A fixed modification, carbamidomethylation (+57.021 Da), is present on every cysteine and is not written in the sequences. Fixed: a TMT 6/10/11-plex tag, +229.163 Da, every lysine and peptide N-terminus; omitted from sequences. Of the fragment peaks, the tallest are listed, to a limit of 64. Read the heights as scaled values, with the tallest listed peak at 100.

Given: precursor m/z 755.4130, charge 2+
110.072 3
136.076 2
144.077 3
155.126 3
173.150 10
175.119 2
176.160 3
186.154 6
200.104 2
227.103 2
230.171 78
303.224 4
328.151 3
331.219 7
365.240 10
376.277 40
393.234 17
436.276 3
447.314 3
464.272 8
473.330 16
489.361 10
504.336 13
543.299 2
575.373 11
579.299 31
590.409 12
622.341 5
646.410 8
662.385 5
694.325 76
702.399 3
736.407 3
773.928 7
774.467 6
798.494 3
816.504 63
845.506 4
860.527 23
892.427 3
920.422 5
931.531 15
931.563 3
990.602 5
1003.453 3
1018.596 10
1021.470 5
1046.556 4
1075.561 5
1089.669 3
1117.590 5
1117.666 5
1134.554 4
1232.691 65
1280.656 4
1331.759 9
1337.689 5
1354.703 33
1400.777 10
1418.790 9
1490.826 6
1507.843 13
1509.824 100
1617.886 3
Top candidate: YADDPETIK 99%
Modified residues: only the fixed ones | Formula: C62[13C]8H110N12[15N]2O22 | Matched intensity: 59% | Source protein: Intracellular poly(3-hydroxybutyrate) depolymerase (phaZ1, Q0KCI0) | Protein positions: 95-103 | Neutral mass: 1508.811 Da | Stretches of unproven order: P5-E6
Identified fragments: 136.076 Imm-Y | 230.171 intact tag | 328.151 internal-PET | 365.240 a1 | 376.277 y1 | 393.234 b1 | 436.276 a2 | 464.272 b2 | 489.361 y2 | 579.299 b3 | 590.409 y3 | 694.325 b4 | 798.494 y5-H2O | 816.504 y5 | 892.427 a6 | 920.422 b6 | 931.531 y6 | 1003.453 b7-H2O | 1021.470 b7 | 1046.556 y7 | 1117.590 y8 | 1134.554 b8 | 1509.824 precursor

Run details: The sample is from Cupriavidus necator H16. Conditions of this sample: strain: H16; material: cells. Digest: trypsin. Measured on Q Exactive. These are deconvoluted peaks, so an ion of higher charge, the precursor included, can appear at its 1+ m/z.